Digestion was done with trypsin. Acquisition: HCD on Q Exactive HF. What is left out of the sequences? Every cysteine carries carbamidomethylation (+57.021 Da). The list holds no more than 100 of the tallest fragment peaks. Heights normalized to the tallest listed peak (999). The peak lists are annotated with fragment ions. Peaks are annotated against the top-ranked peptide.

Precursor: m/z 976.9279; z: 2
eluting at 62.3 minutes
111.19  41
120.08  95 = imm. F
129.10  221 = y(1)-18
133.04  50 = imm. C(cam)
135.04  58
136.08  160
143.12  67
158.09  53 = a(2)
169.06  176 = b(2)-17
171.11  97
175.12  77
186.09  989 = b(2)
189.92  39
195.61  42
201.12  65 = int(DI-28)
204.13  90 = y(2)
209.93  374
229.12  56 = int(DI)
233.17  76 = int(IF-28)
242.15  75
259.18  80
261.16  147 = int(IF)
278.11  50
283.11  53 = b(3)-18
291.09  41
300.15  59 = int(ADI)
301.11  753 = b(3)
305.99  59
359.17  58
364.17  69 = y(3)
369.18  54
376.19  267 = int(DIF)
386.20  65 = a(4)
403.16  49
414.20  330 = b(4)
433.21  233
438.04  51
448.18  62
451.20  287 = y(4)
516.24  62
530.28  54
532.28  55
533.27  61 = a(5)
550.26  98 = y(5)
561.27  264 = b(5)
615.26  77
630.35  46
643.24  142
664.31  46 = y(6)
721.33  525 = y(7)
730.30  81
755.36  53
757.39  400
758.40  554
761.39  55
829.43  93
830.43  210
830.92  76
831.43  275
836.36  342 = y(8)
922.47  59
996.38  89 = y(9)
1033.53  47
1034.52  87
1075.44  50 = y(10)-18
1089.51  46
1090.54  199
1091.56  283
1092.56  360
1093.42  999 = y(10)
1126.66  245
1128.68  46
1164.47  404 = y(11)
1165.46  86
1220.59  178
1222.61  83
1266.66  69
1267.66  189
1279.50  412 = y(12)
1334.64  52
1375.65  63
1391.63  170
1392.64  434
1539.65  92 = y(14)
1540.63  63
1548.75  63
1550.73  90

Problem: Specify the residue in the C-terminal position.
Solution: Lysine, K.

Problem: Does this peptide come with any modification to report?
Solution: Yes. Mods: deamidation on N11.

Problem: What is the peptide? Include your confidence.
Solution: NADIFIDAPCN(deam)GNVSCGK - confident, 99%

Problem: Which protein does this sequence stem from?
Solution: Iron-sulfur protein (CD630_07300, Q189S3), residues 27 to 44.

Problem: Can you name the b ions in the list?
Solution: b2, b3, b4 and b5.

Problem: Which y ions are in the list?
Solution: y2, y3, y4, y5, y6, y7, y8, y9, y10, y11, y12 and y14.